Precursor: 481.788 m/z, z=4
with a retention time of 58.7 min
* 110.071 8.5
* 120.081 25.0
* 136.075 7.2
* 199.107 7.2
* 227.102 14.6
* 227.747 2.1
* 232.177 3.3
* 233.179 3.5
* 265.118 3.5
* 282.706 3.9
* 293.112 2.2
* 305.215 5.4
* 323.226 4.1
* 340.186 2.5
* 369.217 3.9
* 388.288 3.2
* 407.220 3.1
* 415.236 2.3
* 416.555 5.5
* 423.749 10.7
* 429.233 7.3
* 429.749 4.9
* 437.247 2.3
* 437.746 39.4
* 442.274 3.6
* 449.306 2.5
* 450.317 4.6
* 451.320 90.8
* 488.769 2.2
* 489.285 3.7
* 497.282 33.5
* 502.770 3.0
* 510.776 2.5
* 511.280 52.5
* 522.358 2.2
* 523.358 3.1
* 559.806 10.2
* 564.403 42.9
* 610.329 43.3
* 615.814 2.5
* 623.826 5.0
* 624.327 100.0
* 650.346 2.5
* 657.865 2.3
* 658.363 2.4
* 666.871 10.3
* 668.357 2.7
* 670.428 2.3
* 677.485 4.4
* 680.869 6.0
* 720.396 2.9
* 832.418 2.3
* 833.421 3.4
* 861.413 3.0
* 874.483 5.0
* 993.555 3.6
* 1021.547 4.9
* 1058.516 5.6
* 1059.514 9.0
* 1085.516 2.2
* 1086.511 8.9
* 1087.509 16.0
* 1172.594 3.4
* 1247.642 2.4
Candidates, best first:
* (tmtpro)-FREHFPEILK(tmtpro) [99%]
Chemical formula: C79[13C]14H144N18[15N]4O21; Monoisotopic mass: 1923.1227 Da; Bond coverage: 7 of 9; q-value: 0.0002; Protein match: Melanoma-associated antigen B2 (MAGEB2, O15479); Location: 145-154; Taxon: Homo sapiens
Fragment annotation:
110.071,imm H
120.081,imm F
199.107,internal-PE-CO
227.102,internal-PE
282.706,y2 2+
305.215,cleaved tag
340.186,internal-PEI
369.217,b3 2+
416.555,b7 3+
429.233,b4-NH3 2+
437.746,b4 2+
451.320,y1
502.770,b5-NH3 2+
511.280,b5 2+
559.806,b6 2+
564.403,y2
615.814,b7-NH3 2+
624.327,b7 2+
677.485,y3
680.869,b8 2+
720.396,b3-NH3
874.483,b4
993.555,a5
1021.547,b5
1247.642,b7

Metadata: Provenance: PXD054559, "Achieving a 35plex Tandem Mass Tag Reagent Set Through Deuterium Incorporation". Source organism: Homo sapiens. Cell lysis in 8 M urea/EPPS, reduction (TCEP), alkylation (iodoacetamide), chloroform-methanol precipitation, Lys-C/trypsin digestion, TMTpro/TMTproD labelling with bridge channel, pooling, Sep-Pak desalting; Orbitrap Exploris 480 / Eclipse LC-MS/MS. Recorded for this sample: material: cells. The proteins underwent trypsin digestion. Fragmentation by HCD.